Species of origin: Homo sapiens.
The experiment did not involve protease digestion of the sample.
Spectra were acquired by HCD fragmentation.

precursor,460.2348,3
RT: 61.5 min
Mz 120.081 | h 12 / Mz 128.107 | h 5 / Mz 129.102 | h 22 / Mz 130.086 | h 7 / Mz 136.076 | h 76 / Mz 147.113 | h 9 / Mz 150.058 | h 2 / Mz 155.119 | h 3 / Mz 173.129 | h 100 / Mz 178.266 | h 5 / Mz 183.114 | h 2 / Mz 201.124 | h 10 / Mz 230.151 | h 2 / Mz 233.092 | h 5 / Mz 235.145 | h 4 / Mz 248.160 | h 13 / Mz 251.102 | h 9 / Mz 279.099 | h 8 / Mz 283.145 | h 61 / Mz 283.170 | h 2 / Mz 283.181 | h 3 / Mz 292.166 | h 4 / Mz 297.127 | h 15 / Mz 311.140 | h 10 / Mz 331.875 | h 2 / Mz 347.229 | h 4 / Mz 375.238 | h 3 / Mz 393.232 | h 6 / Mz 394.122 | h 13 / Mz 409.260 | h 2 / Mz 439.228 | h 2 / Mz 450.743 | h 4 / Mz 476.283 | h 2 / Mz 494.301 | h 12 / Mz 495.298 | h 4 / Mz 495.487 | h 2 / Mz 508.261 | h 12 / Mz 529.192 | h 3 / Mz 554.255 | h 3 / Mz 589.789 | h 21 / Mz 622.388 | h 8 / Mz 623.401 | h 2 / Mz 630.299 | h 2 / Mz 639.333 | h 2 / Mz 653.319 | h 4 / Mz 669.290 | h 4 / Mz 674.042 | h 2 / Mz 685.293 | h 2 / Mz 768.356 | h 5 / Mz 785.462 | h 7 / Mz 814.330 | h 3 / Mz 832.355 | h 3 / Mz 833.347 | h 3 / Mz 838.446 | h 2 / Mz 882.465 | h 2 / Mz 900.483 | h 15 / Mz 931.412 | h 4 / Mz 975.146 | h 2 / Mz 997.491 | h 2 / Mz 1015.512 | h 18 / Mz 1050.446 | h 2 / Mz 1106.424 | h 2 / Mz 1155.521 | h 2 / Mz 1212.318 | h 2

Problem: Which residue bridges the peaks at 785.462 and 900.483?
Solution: A difference of 115.021 is observed; it matches aspartate (D), residue mass 115.027.

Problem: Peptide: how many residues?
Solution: 11 amino acid residues.

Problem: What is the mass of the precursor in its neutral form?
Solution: The neutral mass is 1377.683 Da, from (m/z − 1.00728) × 3.

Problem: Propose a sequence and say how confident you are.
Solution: TVYDDYKFVTK [very high]

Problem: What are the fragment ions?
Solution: 120.081 [immonium F]; 129.102 [y1-H2O]; 130.086 [y1-NH3]; 136.076 [immonium Y]; 147.113 [y1]; 173.129 [a2]; 183.114 [b2-H2O]; 201.124 [b2]; 230.151 [y2-H2O]; 248.160 [y2]; 251.102 [int(YD-CO)]; 279.099 [int(YD)]; 292.166 [int(YK)]; 347.229 [y3]; 375.238 [int(KFV)]; 393.232 [y6++]; 394.122 [int(YDD)]; 450.743 [y7++]; 476.283 [y4-H2O]; 494.301 [y4]; 508.261 [y8++]; 589.789 [y9++]; 622.388 [y5]; 639.333 [y10++]; 785.462 [y6]; 882.465 [y7-H2O]; 900.483 [y7]; 997.491 [y8-H2O]; 1015.512 [y8]